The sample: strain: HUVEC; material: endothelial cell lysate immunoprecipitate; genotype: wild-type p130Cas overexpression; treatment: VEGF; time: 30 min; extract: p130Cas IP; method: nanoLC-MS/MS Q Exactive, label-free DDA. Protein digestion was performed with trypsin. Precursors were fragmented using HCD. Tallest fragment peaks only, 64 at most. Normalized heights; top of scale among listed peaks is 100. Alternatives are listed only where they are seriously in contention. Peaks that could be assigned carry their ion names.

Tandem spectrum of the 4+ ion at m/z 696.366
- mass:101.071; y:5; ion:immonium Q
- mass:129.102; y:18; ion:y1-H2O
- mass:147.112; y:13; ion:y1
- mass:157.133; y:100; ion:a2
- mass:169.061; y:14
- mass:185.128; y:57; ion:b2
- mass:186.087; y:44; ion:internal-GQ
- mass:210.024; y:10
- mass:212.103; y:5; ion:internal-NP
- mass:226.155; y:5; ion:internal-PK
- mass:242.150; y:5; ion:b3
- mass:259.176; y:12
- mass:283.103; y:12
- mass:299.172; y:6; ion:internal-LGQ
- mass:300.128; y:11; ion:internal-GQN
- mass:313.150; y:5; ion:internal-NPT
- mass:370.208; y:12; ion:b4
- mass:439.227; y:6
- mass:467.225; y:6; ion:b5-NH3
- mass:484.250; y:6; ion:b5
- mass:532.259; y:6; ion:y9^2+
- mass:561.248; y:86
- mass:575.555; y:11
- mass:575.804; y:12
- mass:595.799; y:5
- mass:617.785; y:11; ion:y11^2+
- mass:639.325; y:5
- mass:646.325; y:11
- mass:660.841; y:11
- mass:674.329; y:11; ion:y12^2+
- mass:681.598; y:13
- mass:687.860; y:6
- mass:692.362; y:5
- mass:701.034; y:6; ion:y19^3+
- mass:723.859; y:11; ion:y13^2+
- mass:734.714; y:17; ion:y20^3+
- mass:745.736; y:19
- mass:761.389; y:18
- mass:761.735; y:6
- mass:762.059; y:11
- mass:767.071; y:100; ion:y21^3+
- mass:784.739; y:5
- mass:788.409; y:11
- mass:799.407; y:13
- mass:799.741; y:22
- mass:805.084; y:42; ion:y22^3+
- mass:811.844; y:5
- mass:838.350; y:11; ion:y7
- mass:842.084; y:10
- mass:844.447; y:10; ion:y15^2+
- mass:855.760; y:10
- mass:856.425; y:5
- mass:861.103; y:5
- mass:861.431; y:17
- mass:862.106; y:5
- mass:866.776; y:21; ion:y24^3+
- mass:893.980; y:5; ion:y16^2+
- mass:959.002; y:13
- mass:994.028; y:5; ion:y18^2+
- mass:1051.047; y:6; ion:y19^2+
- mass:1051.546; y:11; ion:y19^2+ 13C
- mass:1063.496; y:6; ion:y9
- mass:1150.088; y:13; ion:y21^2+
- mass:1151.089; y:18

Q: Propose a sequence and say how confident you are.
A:
1. ALGQNPTNAEVLKVLGNPKSDEM(+15.99)NVK, probability 0.99

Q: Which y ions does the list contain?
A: y1, y7, y9, y11, y12, y13, y15, y16, y18, y19, y20, y21, y22 and y24.